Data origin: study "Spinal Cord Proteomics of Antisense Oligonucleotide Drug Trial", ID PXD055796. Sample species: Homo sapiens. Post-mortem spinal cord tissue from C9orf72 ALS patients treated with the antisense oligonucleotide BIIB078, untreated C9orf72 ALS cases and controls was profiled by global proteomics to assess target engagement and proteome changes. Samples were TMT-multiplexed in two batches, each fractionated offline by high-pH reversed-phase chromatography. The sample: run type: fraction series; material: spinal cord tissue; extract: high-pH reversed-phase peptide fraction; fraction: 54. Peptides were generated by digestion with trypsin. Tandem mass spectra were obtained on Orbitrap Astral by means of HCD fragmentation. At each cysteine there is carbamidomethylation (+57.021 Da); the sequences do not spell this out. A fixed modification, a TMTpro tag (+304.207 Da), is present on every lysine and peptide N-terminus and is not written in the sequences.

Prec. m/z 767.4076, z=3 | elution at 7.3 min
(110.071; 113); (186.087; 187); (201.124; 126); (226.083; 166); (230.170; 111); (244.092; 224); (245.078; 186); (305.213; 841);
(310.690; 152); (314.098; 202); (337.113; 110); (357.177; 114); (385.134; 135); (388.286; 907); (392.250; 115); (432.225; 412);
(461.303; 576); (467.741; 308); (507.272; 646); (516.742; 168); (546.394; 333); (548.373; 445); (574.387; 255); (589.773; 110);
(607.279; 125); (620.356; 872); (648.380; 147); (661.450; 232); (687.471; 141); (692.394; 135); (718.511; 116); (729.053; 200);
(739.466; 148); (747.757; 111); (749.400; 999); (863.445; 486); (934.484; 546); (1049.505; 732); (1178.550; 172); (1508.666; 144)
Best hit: SDIENADESSSSILKP 0.99
Mods: only the fixed ones | Chemical formula: C85[13C]14H164N20[15N]4O37 | Precursor mass error: -1.3 ppm | Explained intensity: 62% | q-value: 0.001 | Protein: Electrogenic sodium bicarbonate cotransporter 1 (SLC4A4, Q9Y6R1) | Measured neutral mass: 2299.201 Da
Assigned peaks:
  749.400 b4
  620.356 b3
  305.213 whole tag
  1049.505 b7
  507.272 b2
  934.484 b6
  863.445 b5
  548.373 y2
  546.394 internal-LK
  661.450 y3
  244.092 internal-EN
  186.087 internal-NA
  245.078 internal-DE
  1178.550 b8
  226.083 internal-EN-H2O
  1508.666 b12-H2O
  201.124 internal-SI
  392.250 b1
  357.177 internal-IEN